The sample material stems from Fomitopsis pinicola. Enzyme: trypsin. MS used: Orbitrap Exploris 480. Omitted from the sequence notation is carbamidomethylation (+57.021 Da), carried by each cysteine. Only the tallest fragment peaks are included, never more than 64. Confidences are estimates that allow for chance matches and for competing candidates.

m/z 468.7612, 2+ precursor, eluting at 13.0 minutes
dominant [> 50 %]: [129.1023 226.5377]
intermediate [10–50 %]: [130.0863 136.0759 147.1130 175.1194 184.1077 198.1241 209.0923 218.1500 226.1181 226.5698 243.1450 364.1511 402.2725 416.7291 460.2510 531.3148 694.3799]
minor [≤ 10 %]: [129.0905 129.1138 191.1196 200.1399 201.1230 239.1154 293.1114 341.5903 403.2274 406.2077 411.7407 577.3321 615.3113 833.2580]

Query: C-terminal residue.
Residue: lysine (K).

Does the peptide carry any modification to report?
No, there is none to report.

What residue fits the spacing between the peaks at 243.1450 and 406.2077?
The spacing comes out at 163.0627. That corresponds to tyrosine (Y), residue mass 163.0633.

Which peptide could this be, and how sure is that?
- NKYEALAK (almost certain)

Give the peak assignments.
y1-H2O	129.10
y6	694.38
y1	147.11
b2-NH3	226.12
y2	218.15
y1-NH3	130.09
int(YEA)	364.15
y5	531.31
imm(Y)	136.08
b2	243.15
y4	402.27
precursor-NH3++	460.25
y7++	411.74
y2-NH3	201.12
b3	406.21
y2-H2O	200.14
int(YE)	293.11
y7-NH3++	403.23

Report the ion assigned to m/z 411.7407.
The signal at m/z 411.7407 corresponds to y7++, namely the last 7 residues (KYEALAK), charge 2+.

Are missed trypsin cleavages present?
Cleavage did not occur after K2; the total is 1.

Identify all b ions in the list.
b2 and b3.